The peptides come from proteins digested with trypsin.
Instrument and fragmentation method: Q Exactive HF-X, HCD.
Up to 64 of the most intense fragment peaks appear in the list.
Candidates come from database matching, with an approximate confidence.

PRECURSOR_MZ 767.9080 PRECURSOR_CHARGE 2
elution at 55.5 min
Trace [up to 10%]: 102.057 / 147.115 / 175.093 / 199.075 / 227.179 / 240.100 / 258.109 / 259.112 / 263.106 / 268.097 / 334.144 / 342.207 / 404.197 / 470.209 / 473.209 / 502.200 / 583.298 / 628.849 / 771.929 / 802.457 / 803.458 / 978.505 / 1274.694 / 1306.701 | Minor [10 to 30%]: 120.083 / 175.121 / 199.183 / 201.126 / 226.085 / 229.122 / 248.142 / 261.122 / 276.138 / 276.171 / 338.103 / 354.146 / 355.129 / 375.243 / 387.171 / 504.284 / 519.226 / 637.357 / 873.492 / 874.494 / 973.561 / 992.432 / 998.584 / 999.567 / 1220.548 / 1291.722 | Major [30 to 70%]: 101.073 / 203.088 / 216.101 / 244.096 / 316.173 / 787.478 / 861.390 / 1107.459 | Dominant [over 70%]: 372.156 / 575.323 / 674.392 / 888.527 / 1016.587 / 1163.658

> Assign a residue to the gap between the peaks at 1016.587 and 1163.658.
For a gap of 147.071, the match is phenylalanine (F), with residue mass 147.068.

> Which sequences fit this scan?
NEQFQTLVAEVTR
Estimated probability: 0.99

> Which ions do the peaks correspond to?
372.16 b3, 888.53 y8, 575.32 y5, 1163.66 y10, 1016.59 y9, 674.39 y6, 244.10 b2, 101.07 immonium Q, 787.48 y7, 216.10 a2, 504.28 y4, 519.23 b4, 375.24 y3, 175.12 y1, 120.08 immonium F, 355.13 b3-NH3, 637.36 y11-H2O++, 1291.72 y11, 276.14 int(QF), 276.17 y2, 226.09 b2-H2O, 999.57 y9-NH3, 201.13 int(VT), 229.12 int(EV), 248.14 int(QF-CO), 354.15 b3-H2O, 998.58 y9-H2O, 404.20 int(QFQ), 102.06 immonium E, 1274.69 y11-NH3, 502.20 b4-NH3

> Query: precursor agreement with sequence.
Calculation gives m/z 767.8966, hence an error of +14.8 ppm.